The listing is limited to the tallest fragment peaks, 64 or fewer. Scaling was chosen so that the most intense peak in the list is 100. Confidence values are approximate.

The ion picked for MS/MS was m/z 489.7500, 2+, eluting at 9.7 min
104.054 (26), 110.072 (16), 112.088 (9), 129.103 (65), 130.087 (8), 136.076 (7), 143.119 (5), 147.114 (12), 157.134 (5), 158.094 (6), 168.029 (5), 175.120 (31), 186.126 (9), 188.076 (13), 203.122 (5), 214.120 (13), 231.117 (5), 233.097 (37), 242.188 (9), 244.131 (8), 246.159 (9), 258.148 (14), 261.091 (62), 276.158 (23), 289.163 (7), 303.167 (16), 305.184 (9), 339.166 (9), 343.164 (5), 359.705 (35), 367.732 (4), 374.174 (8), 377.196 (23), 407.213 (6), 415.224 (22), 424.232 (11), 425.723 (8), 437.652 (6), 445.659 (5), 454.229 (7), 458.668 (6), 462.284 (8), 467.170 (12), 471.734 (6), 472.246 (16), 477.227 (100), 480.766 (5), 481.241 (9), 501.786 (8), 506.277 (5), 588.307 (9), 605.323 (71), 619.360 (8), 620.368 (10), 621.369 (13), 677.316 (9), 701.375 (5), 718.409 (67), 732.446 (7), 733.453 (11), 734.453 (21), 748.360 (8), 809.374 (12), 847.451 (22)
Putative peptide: MELKGMNR
Chance of being right: 99%
Modified residues: none; Backbone bonds with an ion: 6 of 7; Source protein: PAPS reductase/FAD synthetase protein (DEACI_0021, A0A8S0Y4L5); Neutral mass: 977.485 Da
Annotation: y4 at 477.227, y5 at 605.323, y6 at 718.409, b2 at 261.091, a2 at 233.097, y6(2+) at 359.705, y1 at 175.120, M immonium at 104.054, y7 at 847.451, y7-H2O(2+) at 415.224, y5(2+) at 303.167, y7(2+) at 424.232, prec-NH3(2+) at 481.241, int. LK at 242.188, int. KG at 186.126, R-NH3 immonium at 112.088, b3 at 374.174, y2 at 289.163, y1-NH3 at 158.094, y6-NH3 at 701.375

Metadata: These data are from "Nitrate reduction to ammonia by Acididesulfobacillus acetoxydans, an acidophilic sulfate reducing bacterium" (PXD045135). Sampled organism(s): Acididesulfobacillus acetoxydans. Enzyme: trypsin. Tandem mass spectra were obtained on Orbitrap Exploris 480 by means of HCD fragmentation.